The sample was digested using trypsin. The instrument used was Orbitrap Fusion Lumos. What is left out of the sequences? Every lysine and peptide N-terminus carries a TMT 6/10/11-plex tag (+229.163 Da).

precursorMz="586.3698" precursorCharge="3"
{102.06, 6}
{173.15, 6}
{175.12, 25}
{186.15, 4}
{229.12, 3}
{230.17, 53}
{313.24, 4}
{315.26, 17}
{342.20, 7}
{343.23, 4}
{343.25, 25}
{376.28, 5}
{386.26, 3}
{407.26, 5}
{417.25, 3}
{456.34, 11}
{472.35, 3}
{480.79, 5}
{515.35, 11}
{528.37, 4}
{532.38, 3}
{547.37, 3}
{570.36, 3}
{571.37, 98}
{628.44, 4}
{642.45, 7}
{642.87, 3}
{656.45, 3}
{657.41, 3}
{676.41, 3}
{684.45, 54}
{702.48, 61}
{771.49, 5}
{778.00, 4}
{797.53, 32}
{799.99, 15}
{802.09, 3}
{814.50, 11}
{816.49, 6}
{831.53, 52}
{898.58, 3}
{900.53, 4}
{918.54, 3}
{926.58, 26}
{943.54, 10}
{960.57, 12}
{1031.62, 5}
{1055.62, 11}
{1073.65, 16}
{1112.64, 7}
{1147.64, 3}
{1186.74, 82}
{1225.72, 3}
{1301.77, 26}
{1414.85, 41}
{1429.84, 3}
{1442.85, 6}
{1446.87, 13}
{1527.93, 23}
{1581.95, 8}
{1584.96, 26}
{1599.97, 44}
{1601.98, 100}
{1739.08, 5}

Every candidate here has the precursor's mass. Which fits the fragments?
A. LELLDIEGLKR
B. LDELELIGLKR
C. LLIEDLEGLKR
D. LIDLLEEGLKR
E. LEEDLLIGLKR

D
Counting the matched b and y ions gives 10 for A, 8 for B, 12 for C, 19 for D and 8 for E.

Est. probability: 0.99
Identified fragments: 102.06: imm(E), 175.12: y1, 229.12: internal ID, 230.17: intact tag, 315.26: a1, 342.20: internal IDL, 343.23: y4-NH3++, 343.25: b1, 407.26: y5-H2O++, 456.34: b2, 480.79: y6++, 515.35: y2-NH3, 528.37: internal GLK, 532.38: y2, 571.37: b3, 628.44: y3-NH3, 642.87: y9-NH3++, 656.45: a4, 657.41: internal EGLK, 684.45: b4, 702.48: y4, 797.53: b5, 814.50: y5-NH3, 831.53: y5, 898.58: a6, 926.58: b6, 943.54: y6-NH3, 960.57: y6, 1055.62: b7, 1073.65: y7, 1112.64: b8, 1186.74: y8, 1225.72: b9, 1301.77: y9, 1414.85: y10